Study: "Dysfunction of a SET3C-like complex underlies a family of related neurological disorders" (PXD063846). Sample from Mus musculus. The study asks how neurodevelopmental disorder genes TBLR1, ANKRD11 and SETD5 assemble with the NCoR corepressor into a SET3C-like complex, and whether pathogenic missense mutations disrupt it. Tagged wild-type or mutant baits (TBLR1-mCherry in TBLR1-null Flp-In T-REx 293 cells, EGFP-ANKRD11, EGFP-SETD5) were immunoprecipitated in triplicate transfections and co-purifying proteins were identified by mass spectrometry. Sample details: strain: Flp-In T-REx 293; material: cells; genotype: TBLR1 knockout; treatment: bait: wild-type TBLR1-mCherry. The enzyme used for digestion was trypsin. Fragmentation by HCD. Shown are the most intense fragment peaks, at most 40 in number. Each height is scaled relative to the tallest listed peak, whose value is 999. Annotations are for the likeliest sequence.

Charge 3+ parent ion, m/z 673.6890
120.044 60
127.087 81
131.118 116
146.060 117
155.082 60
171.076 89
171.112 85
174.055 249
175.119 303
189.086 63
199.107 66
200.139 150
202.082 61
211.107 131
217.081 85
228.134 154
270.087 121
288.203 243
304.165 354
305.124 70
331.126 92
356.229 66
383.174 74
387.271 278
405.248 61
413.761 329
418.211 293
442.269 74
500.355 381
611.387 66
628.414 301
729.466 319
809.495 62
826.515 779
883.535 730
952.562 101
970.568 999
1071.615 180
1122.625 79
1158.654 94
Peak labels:
- y1 +R, 175.12
- y2 +L, 288.20
- y3 +V, 387.27
- y4 +L, 500.36
- y5 +Q, 628.41
- y6 +T, 729.47
- y7 +P, 826.52
- y7^2, 413.76
- y8 +G, 883.54
- y8^2, 442.27
- y9 +S, 970.57
- y10 +T, 1071.62
- y11 +S, 1158.65
- b2 +IW[Trp->Kynurenin], 304.17
- b3 +N, 418.21
- y5-17, 611.39
- y6-18^2, 356.23
- y7-17, 809.50
- y7-17^2, 405.25
- y9-18, 952.56
- internal GP-28, 127.09
- internal GP, 155.08
- internal ST-18, 171.08
- internal PT-28, 171.11
- internal ST, 189.09
- internal PT, 199.11
- internal NL-28, 200.14
- internal NS, 202.08
- internal SE, 217.08
- internal NL, 228.13
- internal W[Trp->Kynurenin]N, 305.12
- internal SEN, 331.13
Interpretation: IW[Trp->Kynurenin]NLSENSTSGPTQLVLR, 90%
PTMs: oxidation to kynurenine on W2 | Elemental formula: C87H143N25O30 | Share of listed intensity explained: 88% | Backbone bonds with an ion: 13 of 17 | From protein: F-box-like/WD repeat-containing protein TBL1XR1 (Tbl1xr1, Q8BHJ5) | Position in protein: 195-212 | Organism: Mus musculus | Neutral mass: 2018.045 Da